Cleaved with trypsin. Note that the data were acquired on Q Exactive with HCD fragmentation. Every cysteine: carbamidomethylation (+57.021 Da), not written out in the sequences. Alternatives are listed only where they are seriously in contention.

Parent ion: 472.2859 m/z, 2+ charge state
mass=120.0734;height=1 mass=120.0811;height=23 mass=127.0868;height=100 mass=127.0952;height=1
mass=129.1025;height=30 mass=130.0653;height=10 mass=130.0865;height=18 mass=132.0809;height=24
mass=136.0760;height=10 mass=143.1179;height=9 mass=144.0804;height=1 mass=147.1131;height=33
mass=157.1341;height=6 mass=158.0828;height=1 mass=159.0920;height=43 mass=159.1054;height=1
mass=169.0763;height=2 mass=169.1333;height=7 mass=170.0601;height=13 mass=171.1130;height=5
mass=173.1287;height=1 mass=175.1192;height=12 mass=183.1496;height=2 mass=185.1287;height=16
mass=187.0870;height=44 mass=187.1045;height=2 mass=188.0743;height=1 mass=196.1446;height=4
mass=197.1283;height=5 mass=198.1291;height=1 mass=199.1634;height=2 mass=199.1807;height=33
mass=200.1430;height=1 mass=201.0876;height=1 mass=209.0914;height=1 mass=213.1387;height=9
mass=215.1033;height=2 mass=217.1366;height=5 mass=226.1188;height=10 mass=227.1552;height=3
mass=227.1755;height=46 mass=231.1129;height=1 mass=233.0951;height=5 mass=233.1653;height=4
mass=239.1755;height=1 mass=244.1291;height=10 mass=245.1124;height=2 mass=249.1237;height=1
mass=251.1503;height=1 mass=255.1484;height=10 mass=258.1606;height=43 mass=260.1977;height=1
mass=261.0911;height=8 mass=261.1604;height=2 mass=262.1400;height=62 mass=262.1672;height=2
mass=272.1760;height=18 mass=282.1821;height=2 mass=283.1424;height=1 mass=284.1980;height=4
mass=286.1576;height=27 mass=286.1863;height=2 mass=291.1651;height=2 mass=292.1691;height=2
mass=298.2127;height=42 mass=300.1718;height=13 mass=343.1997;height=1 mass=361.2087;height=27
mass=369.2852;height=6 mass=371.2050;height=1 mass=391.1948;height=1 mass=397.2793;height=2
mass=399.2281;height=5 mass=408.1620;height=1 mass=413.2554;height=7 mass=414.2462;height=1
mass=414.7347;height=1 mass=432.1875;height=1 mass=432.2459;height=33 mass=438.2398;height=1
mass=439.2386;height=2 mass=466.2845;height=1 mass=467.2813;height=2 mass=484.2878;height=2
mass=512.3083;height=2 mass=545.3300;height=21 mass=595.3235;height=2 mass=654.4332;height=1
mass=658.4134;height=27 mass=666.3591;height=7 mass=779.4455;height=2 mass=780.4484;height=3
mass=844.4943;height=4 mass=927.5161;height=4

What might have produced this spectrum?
{"VWLLAVDK": "99%"}

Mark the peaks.
129.1025 [y(1)-H2O]; 130.0865 [y(1)-NH3]; 147.1131 [y(1)]; 159.0920 [imm W]; 244.1291 [y(2)-H2O]; 245.1124 [y(2)-NH3]; 258.1606 [a(2)]; 262.1400 [y(2)]; 284.1980 [int LAV]; 286.1576 [b(2)]; 298.2127 [int LLA]; 343.1997 [y(3)-H2O]; 361.2087 [y(3)]; 397.2793 [int LLAV]; 413.2554 [int WLL]; 432.2459 [y(4)]; 545.3300 [y(5)]; 658.4134 [y(6)]; 779.4455 [b(7)-H2O]; 844.4943 [y(7)]